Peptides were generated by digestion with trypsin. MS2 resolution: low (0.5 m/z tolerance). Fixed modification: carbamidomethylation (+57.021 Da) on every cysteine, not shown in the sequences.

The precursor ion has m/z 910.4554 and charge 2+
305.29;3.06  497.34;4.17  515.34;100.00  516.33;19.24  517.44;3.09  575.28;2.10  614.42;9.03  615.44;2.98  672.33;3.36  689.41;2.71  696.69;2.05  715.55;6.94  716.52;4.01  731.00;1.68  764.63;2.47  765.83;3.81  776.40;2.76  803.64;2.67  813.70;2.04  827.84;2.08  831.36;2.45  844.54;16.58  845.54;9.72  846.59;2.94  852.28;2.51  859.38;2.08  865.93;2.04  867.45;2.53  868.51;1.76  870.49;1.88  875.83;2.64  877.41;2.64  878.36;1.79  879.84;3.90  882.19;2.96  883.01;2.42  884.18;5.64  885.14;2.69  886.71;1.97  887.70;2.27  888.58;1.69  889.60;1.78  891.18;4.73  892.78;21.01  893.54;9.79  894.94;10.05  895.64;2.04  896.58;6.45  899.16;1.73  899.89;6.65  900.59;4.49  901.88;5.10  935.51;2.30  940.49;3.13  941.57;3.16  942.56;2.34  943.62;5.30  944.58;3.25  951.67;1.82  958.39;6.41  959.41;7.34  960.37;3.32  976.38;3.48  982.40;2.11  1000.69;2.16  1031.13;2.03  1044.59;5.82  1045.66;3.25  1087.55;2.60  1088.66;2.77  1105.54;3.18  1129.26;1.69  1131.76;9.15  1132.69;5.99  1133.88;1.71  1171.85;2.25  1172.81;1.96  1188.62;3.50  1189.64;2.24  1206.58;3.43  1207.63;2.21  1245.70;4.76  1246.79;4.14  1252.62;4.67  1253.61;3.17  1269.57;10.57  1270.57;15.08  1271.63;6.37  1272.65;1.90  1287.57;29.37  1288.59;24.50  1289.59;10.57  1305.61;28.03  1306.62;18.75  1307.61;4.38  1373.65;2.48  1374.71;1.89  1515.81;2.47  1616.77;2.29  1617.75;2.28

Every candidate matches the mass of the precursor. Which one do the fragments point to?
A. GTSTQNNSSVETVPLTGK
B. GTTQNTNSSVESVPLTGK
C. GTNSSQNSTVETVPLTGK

GTNSSQNSTVETVPLTGK, option C.

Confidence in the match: 0.99
Peak annotations: y3 at 305.29 | y5-H2O at 497.34 | y5 at 515.34 | y5 isotope at 516.33 | b6 at 575.28 | y6 at 614.42 | y6 isotope at 615.44 | b7-NH3 at 672.33 | b7 at 689.41 | y7 at 715.55 | y7 isotope at 716.52 | b8 at 776.40 | y8 at 844.54 | y8 isotope at 845.54 | b9-H2O at 859.38 | b9 at 877.41 | b9 isotope at 878.36 | y9 at 943.62 | y9 isotope at 944.58 | b10-H2O at 958.39 | b10-NH3 at 959.41 | b10-NH3 isotope at 960.37 | b10 at 976.38 | y10 at 1044.59 | y10 isotope at 1045.66 | b11-H2O at 1087.55 | b11 at 1105.54 | y11 at 1131.76 | y11 isotope at 1132.69 | b12-H2O at 1188.62 | b12 at 1206.58 | b12 isotope at 1207.63 | y12 at 1245.70 | y12 isotope at 1246.79 | b13-H2O at 1287.57 | b13 at 1305.61 | b13 isotope at 1306.62 | b15 at 1515.81 | b16 at 1616.77 | b16 isotope at 1617.75